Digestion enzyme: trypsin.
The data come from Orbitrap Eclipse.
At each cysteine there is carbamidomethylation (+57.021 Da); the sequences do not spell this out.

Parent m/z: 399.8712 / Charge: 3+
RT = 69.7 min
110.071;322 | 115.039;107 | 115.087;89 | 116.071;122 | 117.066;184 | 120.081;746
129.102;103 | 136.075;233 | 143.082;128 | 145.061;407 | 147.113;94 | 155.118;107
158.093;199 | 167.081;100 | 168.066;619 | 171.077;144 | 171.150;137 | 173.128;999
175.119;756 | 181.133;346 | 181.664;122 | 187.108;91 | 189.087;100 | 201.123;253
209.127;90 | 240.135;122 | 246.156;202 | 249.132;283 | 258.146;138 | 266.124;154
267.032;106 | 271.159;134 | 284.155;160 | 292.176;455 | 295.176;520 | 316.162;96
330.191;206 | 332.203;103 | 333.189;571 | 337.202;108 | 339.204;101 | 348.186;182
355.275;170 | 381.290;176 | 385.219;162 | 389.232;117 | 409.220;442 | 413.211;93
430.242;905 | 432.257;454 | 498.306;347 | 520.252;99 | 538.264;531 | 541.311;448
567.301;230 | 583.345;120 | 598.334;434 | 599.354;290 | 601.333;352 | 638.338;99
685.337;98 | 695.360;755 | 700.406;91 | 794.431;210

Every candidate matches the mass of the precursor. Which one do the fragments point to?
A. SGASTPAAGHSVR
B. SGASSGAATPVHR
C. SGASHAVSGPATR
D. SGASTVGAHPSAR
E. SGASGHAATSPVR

D (SGASTVGAHPSAR).

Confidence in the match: 99%
Fragment matches:
175.119 → y1
246.156 → y2
333.189 → y3
430.242 → y4
567.301 → y5
284.155 → y5++
638.338 → y6
695.360 → y7
348.186 → y7++
794.431 → y8
145.061 → b2
158.093 → y1-NH3
316.162 → y3-NH3
413.211 → y4-NH3
117.066 → a2
240.135 → int TVG-H2O
258.146 → int TVG
266.124 → int GAH
110.071 → H immonium